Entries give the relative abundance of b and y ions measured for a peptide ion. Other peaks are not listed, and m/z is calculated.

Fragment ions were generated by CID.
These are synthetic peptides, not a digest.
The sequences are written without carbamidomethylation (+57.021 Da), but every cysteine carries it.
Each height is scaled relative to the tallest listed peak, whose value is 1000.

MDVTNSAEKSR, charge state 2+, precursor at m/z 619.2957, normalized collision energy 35
```text
mass_to_charge:247.075 height:140 label:b2
mass_to_charge:262.151 height:60 label:y2
mass_to_charge:346.143 height:80 label:b3
mass_to_charge:390.246 height:160 label:y3
mass_to_charge:396.204 height:50 label:y7^2
mass_to_charge:447.191 height:280 label:b4
mass_to_charge:496.262 height:1000 label:y9^2
mass_to_charge:519.289 height:110 label:y4
mass_to_charge:553.775 height:200 label:y10^2
mass_to_charge:561.234 height:30 label:b5
mass_to_charge:590.326 height:160 label:y5
mass_to_charge:648.266 height:20 label:b6
mass_to_charge:677.358 height:230 label:y6
mass_to_charge:791.401 height:310 label:y7
mass_to_charge:848.345 height:40 label:b8
mass_to_charge:892.448 height:380 label:y8
mass_to_charge:991.517 height:70 label:y9
mass_to_charge:1063.472 height:30 label:b10
mass_to_charge:1106.544 height:30 label:y10
```

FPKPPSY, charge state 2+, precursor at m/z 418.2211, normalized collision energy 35
```text
mass_to_charge:182.081 height:110 label:y1
mass_to_charge:245.128 height:90 label:b2
mass_to_charge:269.113 height:40 label:y2
mass_to_charge:284.168 height:10 label:b5^2
mass_to_charge:296.160 height:10 label:y5^2
mass_to_charge:327.684 height:40 label:b6^2
mass_to_charge:344.687 height:1000 label:y6^2
mass_to_charge:366.166 height:20 label:y3
mass_to_charge:373.223 height:50 label:b3
mass_to_charge:463.219 height:70 label:y4
mass_to_charge:567.329 height:40 label:b5
mass_to_charge:591.314 height:340 label:y5
mass_to_charge:654.361 height:130 label:b6
mass_to_charge:688.366 height:290 label:y6
```

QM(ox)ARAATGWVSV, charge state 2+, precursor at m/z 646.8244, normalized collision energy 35
```text
mass_to_charge:205.118 height:70 label:y2
mass_to_charge:304.187 height:90 label:y3
mass_to_charge:347.138 height:10 label:b3
mass_to_charge:373.684 height:20 label:b7^2
mass_to_charge:402.195 height:20 label:b8^2
mass_to_charge:490.266 height:40 label:y4
mass_to_charge:495.235 height:320 label:b9^2
mass_to_charge:503.239 height:50 label:b4
mass_to_charge:509.277 height:90 label:y10^2
mass_to_charge:544.769 height:1000 label:b10^2
mass_to_charge:547.287 height:70 label:y5
mass_to_charge:574.277 height:360 label:b5
mass_to_charge:582.795 height:60 label:y11^2
mass_to_charge:588.285 height:570 label:b11^2
mass_to_charge:719.372 height:30 label:y7
mass_to_charge:746.361 height:150 label:b7
mass_to_charge:790.409 height:30 label:y8
mass_to_charge:803.383 height:80 label:b8
mass_to_charge:989.462 height:470 label:b9
mass_to_charge:1017.548 height:30 label:y10
mass_to_charge:1088.531 height:380 label:b10
```

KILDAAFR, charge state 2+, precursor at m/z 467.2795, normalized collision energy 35
```text
mass_to_charge:175.119 height:50 label:y1
mass_to_charge:242.186 height:70 label:b2
mass_to_charge:322.187 height:30 label:y2
mass_to_charge:355.270 height:50 label:b3
mass_to_charge:393.224 height:70 label:y3
mass_to_charge:541.334 height:20 label:b5
mass_to_charge:579.289 height:290 label:y5
mass_to_charge:612.372 height:20 label:b6
mass_to_charge:692.373 height:1000 label:y6
mass_to_charge:759.440 height:20 label:b7
mass_to_charge:805.457 height:560 label:y7
```

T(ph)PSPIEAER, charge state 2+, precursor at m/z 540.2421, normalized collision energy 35
```text
mass_to_charge:175.119 height:110 label:y1
mass_to_charge:252.624 height:20 label:y4^2
mass_to_charge:279.074 height:440 label:b2
mass_to_charge:304.162 height:110 label:y2
mass_to_charge:309.166 height:60 label:y5^2
mass_to_charge:357.693 height:290 label:y6^2
mass_to_charge:366.106 height:180 label:b3
mass_to_charge:375.199 height:170 label:y3
mass_to_charge:401.209 height:1000 label:y7^2
mass_to_charge:449.735 height:100 label:y8^2
mass_to_charge:463.159 height:70 label:b4
mass_to_charge:504.241 height:350 label:y4
mass_to_charge:576.243 height:140 label:b5
mass_to_charge:617.325 height:90 label:y5
mass_to_charge:705.286 height:100 label:b6
mass_to_charge:714.378 height:660 label:y6
mass_to_charge:776.323 height:60 label:b7
mass_to_charge:801.410 height:330 label:y7
mass_to_charge:898.463 height:30 label:y8
mass_to_charge:905.365 height:70 label:b8
```

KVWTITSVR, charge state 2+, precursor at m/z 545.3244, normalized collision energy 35
```text
mass_to_charge:175.119 height:20 label:y1
mass_to_charge:228.171 height:80 label:b2
mass_to_charge:361.219 height:40 label:y3
mass_to_charge:414.250 height:60 label:b3
mass_to_charge:431.743 height:20 label:y7^2
mass_to_charge:462.267 height:190 label:y4
mass_to_charge:515.298 height:30 label:b4
mass_to_charge:575.351 height:140 label:y5
mass_to_charge:628.382 height:70 label:b5
mass_to_charge:676.399 height:290 label:y6
mass_to_charge:729.429 height:20 label:b6
mass_to_charge:862.478 height:1000 label:y7
mass_to_charge:915.530 height:20 label:b8
mass_to_charge:961.547 height:480 label:y8
```